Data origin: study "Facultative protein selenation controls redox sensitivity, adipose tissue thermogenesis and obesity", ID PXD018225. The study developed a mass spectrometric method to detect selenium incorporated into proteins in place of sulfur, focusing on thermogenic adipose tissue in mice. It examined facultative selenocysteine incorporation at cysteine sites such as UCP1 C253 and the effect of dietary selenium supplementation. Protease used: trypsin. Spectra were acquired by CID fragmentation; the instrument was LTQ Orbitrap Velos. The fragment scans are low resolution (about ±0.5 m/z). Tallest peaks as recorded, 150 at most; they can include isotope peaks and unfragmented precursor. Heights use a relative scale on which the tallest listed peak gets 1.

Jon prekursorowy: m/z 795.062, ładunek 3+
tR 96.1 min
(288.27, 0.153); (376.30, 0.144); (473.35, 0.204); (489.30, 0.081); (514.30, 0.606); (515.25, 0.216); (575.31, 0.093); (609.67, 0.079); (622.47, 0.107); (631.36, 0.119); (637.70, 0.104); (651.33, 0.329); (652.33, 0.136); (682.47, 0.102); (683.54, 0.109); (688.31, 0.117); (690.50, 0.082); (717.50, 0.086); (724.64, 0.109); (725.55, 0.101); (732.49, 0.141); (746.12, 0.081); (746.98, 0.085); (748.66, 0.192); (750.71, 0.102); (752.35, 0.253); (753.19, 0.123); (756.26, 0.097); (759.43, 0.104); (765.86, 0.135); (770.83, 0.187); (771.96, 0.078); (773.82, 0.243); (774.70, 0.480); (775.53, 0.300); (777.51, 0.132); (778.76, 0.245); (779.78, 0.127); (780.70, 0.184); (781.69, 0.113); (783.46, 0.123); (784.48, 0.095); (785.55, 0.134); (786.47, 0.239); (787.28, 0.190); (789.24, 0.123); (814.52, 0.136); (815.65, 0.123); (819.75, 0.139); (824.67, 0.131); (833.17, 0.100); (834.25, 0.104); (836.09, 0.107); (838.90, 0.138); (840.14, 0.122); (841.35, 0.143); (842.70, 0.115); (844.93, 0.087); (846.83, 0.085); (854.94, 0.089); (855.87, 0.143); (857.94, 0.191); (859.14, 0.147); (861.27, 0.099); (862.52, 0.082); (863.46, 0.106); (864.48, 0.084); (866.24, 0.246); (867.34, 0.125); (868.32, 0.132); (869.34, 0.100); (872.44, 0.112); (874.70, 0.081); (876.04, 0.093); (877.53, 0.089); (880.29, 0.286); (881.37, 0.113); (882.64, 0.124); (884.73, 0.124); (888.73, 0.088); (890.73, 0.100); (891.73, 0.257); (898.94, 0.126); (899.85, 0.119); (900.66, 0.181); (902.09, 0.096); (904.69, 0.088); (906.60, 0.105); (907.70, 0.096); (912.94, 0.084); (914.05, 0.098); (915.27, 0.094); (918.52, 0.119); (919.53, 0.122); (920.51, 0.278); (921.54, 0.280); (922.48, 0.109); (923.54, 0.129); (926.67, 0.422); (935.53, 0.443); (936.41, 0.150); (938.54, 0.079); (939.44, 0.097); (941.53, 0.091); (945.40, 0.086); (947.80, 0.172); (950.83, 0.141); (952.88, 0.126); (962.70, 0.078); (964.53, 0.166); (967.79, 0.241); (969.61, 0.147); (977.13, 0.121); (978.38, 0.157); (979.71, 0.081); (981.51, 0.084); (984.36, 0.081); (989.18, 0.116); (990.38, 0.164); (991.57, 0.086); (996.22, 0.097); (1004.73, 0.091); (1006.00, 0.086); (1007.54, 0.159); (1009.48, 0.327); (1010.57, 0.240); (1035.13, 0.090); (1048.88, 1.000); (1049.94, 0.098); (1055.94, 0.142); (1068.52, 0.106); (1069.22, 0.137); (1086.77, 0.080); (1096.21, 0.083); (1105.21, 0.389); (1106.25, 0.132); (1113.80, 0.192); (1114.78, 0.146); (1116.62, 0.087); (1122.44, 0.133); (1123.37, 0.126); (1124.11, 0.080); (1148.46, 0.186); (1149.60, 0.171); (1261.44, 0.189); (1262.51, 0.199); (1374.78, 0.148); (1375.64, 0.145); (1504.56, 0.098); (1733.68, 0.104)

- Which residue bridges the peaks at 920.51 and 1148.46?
  Difference 227.95, in line with cysteine (C) with N-ethylmaleimide (residue mass 228.06).

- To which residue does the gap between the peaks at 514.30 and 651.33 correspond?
  The residue matching the gap of 137.03 is histidine (H), residue mass 137.06.

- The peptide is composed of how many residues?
  Peptide length = 16 residues.

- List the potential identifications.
  (tmt)-TC(nem)FVDC(nem)LIEQTHPEIR
Probability correct: 99%

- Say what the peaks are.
  288.27  y2
514.30  y4
651.33  y5
752.35  y6
1009.48  y8
732.49  y11++
912.94  y14++
920.51  b5
1148.46  b6
935.53  b12++
1048.88  b14++
1105.21  b15++
863.46  y7-NH3
926.67  b12-H2O++
688.31  b3-H2O or b8++
515.25  y4 isotope
652.33  y5 isotope
753.19  y6 isotope
1010.57  y8 isotope
1149.60  b6 isotope

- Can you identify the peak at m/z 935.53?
  m/z 935.53 is labelled b12++, which refers to the first 12 residues (TCFVDCLIEQTH), charge 2+.

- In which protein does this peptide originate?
  116 kDa U5 small nuclear ribonucleoprotein component (Eftud2, O08810), residues 142 to 157.

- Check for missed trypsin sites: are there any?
  Count: 0.

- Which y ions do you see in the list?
  y2, y4, y5, y6, y8, y11 and y14.